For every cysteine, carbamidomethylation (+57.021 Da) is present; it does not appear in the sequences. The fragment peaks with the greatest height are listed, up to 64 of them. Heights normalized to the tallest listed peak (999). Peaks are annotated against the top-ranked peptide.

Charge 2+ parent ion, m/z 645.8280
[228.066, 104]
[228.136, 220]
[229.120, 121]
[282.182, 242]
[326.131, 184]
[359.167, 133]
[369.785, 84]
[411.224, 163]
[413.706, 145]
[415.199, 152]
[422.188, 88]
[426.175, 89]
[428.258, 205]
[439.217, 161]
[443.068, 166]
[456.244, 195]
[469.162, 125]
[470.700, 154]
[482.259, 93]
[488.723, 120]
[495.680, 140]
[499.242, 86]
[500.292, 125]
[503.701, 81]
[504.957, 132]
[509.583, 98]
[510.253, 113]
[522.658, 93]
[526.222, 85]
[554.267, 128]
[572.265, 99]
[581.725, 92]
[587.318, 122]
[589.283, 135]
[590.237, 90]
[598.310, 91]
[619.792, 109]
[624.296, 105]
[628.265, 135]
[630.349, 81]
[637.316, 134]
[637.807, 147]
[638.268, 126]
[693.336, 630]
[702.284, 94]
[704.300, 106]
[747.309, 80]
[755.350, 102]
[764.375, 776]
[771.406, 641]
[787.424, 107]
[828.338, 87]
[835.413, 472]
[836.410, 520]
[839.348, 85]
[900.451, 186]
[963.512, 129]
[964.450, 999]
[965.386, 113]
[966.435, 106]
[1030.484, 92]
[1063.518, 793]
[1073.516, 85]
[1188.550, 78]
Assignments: 693.336: y5, 764.375: y6 +A, 835.413: y7 +A, 964.450: y8 +E, 1063.518: y9 +V, 589.283: y10^2 +N, 228.136: b2 +LN, 456.244: b4 +VE, 598.310: b6 +AA, 900.451: y8-CH4SO, 439.217: b4-NH3, 510.253: b5-NH3, 637.316: parent-NH3^2
Interpretation: LNVEAANWM[Oxidation]VK, probability 99%
Mods: oxidation on M9 | Formula: C57H91N15O17S | Mass error: -1.8 ppm | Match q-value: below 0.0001 | Source protein: Phosphatidylinositol-glycan-specific phospholipase D (GPLD1, P80109) | Taxon: Bos taurus | Order not fixed by the main ion series: N7-K11

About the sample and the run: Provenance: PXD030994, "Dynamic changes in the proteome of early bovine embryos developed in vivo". Species sampled: Bos taurus. Protein cleavage by trypsin. The peptides were measured on timsTOF Pro.